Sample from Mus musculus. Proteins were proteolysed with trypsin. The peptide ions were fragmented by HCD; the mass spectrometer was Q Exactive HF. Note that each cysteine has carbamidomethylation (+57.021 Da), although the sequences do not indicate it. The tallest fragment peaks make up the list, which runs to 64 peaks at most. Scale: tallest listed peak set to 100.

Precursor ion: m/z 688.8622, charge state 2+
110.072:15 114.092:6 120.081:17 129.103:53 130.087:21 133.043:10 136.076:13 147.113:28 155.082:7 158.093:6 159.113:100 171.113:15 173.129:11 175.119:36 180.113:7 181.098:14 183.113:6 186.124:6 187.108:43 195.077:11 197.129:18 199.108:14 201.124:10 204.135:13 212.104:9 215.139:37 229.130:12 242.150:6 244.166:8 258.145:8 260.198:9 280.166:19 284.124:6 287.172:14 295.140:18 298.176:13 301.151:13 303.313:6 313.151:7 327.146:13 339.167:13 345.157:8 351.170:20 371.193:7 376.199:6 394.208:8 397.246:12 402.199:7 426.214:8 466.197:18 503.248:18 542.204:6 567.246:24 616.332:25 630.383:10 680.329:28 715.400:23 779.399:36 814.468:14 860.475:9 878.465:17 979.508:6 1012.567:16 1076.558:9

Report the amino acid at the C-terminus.
Lysine [K].

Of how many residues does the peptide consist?
13 amino acid residues.

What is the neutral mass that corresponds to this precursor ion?
Evaluating 2 × (m/z − 1.00728) gives 1375.710 Da.

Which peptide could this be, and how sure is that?
SVNPTVVLTDM[Oxidation]GK, 99%

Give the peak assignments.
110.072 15 ?
114.092 6 ?
120.081 17 ?
129.103 53 y1-H2O
130.087 21 y1-NH3
133.043 10 ?
136.076 13 ?
147.113 28 y1
155.082 7 ?
158.093 6 ?
159.113 100 a2
171.113 15 ?
173.129 11 ?
175.119 36 ?
180.113 7 ?
181.098 14 ?
183.113 6 ?
186.124 6 y2-H2O
187.108 43 b2
195.077 11 ?
197.129 18 ?
199.108 14 ?
201.124 10 ?
204.135 13 y2
212.104 9 ?
215.139 37 ?
229.130 12 ?
242.150 6 ?
244.166 8 ?
258.145 8 ?
260.198 9 ?
280.166 19 internal PTV-H2O
284.124 6 b3-NH3
287.172 14 y3-CH4SO
295.140 18 internal NPT-H2O
298.176 13 internal PTV
301.151 13 b3
303.313 6 ?
313.151 7 internal NPT
327.146 13 ?
339.167 13 ?
345.157 8 ?
351.170 20 y3
371.193 7 ?
376.199 6 ?
394.208 8 ?
397.246 12 internal PTVV
402.199 7 y4-CH4SO
426.214 8 ?
466.197 18 y4
503.248 18 y5-CH4SO
542.204 6 ?
567.246 24 y5
616.332 25 y6-CH4SO
630.383 10 ?
680.329 28 y6
715.400 23 y7-CH4SO
779.399 36 y7
814.468 14 y8-CH4SO
860.475 9 ?
878.465 17 y8
979.508 6 y9
1012.567 16 y10-CH4SO
1076.558 9 y10

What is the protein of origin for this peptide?
Carbonyl reductase [NADPH] 2 (Cbr2, P08074), residues 176 to 188.